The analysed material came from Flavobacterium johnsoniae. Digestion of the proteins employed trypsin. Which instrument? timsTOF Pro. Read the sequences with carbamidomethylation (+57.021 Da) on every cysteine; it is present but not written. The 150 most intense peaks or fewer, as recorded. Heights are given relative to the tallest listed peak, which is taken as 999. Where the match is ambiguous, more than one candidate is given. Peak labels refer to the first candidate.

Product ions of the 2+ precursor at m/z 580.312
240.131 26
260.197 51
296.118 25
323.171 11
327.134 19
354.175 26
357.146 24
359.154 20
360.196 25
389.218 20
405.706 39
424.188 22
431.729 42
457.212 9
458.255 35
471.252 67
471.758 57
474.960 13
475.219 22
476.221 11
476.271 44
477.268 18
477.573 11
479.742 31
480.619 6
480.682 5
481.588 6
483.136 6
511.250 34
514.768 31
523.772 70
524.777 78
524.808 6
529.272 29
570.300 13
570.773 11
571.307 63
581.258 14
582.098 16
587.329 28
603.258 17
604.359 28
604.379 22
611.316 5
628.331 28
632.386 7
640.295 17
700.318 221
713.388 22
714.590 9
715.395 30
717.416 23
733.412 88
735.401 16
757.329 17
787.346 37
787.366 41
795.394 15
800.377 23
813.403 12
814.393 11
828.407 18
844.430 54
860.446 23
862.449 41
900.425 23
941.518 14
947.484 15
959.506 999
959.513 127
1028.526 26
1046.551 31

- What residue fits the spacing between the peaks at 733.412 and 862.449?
  The spacing of 129.037 matches glutamate (E), whose residue mass is 129.043.

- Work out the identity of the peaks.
  260.20: y2 +LK | 476.27: y4 +TD | 604.36: y5 +K | 733.41: y6 +E | 862.45: y7 +E | 431.73: y7 2+ | 959.51: y8 +P | 1046.55: y9 +S | 523.77: y9 2+ | 900.43: b8 | 458.26: y4-H2O | 715.40: y6-H2O | 844.43: y7-H2O | 471.25: y8-H2O 2+ | 1028.53: y9-H2O | 514.77: y9-H2O 2+ | 571.31: prec-H2O 2+ | 700.32: internal-PEEKTD | 471.76: y8-H2O 2+ isotope

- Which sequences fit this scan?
  1) LSPEEKTDLK (confidence 0.99)

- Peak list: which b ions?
  b8.

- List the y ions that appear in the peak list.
  y2, y4, y5, y6, y7, y8 and y9.